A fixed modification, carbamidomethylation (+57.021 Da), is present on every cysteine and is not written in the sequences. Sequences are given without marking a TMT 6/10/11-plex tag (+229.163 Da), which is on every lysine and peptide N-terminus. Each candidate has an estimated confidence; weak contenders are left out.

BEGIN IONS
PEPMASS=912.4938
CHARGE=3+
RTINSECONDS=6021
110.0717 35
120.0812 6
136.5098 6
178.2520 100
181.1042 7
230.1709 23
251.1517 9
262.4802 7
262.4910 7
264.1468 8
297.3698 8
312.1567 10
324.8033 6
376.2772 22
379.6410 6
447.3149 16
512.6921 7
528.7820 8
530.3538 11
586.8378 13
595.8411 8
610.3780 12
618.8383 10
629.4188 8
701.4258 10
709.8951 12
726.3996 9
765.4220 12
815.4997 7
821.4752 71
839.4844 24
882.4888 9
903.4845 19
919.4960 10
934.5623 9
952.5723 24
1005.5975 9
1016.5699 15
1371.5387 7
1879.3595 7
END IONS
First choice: M[Oxidation]INEGLLHTIDM[Oxidation]TAIPNYAK (prob. 90%)
Mods: oxidation on M1 and oxidation on M12
Mass error: +5.7 ppm
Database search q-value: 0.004
Protein: Extracellular solute-binding protein family 1 (Dhaf_2583, B8FVA1)
Species: Desulfitobacterium hafniense
Residues the ladder does not order: M1-L6, H8-T13, P16-N17
Peak annotations: 376.2772 [y1]; 447.3149 [y2]; 610.3780 [y3]; 821.4752 [y5]; 934.5623 [y6]; 1005.5975 [y7]; 903.4845 [b6]; 1016.5699 [b7]; 726.3996 [b5-CH4SO]; 839.4844 [b6-CH4SO]; 952.5723 [b7-CH4SO]; 618.8383 [b9-H2O²⁺]; 110.0717 [imm. H]; 230.1709 [whole tag]

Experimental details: Material from Desulfitobacterium hafniense DCB-2 was analysed. Experimental condition: strain: DCB-2; material: cells; extract: OFF-Gel peptide fraction; fraction: 03. Digested with trypsin. Setup: Orbitrap Fusion Lumos, HCD.